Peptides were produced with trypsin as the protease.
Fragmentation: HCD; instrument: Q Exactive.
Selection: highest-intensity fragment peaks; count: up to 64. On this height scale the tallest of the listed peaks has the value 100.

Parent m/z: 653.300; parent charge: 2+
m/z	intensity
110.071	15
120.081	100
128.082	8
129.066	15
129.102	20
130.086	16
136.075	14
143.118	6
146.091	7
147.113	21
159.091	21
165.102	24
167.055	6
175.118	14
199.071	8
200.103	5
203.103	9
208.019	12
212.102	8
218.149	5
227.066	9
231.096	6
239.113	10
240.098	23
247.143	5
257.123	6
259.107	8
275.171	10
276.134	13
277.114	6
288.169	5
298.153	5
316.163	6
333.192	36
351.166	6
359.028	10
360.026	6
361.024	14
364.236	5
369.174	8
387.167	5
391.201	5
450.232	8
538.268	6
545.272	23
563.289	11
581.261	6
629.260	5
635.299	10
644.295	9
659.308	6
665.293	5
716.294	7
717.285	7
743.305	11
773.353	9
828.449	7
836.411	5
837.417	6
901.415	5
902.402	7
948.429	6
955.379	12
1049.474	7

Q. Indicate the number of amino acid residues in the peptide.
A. The peptide has 10 residues.

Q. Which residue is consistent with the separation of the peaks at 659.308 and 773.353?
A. The gap equals 114.045 and corresponds to asparagine (N), which has a residue mass of 114.043.

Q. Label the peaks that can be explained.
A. 147.113 y1 +K | 333.192 y2 +W | 545.272 y4 +PD | 659.308 y5 +N | 773.353 y6 +N | 902.402 y7 +E | 1049.474 y8 +F | 257.123 b2 +QQ | 129.102 y1-H2O | 130.086 y1-NH3 | 316.163 y2-NH3 | 239.113 b2-H2O | 240.098 b2-NH3 | 387.167 b3-NH3 | 629.260 b5-H2O | 743.305 b6-H2O | 955.379 b8-H2O | 644.295 p-H2O 2+ | 212.102 int. NP | 276.134 int. QF | 120.081 Imm-F | 159.091 Imm-W

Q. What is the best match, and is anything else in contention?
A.
1. QQFENNPDWK | 99%